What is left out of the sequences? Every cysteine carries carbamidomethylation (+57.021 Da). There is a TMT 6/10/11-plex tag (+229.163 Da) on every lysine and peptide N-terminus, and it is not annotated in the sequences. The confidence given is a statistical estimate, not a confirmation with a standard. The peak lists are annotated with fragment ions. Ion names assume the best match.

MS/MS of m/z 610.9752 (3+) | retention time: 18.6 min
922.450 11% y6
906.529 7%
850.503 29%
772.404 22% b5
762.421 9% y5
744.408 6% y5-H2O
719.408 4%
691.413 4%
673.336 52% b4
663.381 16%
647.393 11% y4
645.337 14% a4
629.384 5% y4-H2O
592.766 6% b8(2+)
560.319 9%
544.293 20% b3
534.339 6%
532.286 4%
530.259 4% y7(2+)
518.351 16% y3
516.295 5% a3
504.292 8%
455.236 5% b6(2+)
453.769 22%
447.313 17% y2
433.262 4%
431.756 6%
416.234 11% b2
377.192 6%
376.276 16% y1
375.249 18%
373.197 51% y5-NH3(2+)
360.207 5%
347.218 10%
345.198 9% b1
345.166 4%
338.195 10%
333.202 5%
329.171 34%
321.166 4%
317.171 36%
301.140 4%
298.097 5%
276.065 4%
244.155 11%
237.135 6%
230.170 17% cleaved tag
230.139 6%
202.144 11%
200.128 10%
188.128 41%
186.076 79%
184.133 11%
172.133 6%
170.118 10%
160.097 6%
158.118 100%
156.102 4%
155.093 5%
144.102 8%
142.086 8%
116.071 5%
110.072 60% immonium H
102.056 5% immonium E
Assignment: DAQEVHCDEAAK
Estimated probability: 99%
Modified residues: only the fixed ones; Formula: C70[13C]8H125N19[15N]2O27S; Matched intensity: 39%; Bonds covered: 11 of 11; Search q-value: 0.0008; Measured neutral mass: 1829.904 Da

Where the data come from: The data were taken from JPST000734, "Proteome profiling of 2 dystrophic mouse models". Biological source: Mus musculus. The sample: strain: C57BL/6 background; material: tibialis anterior muscle; health: mixed: healthy and Duchenne muscular dystrophy models; time: 80 weeks of age; multiplexed genotypes: wild type, mdx, mdx52 (3 mice each); fraction: IEF fraction 29. Proteins were cut into peptides with trypsin. The instrument was Q Exactive, and the fragmentation method was HCD.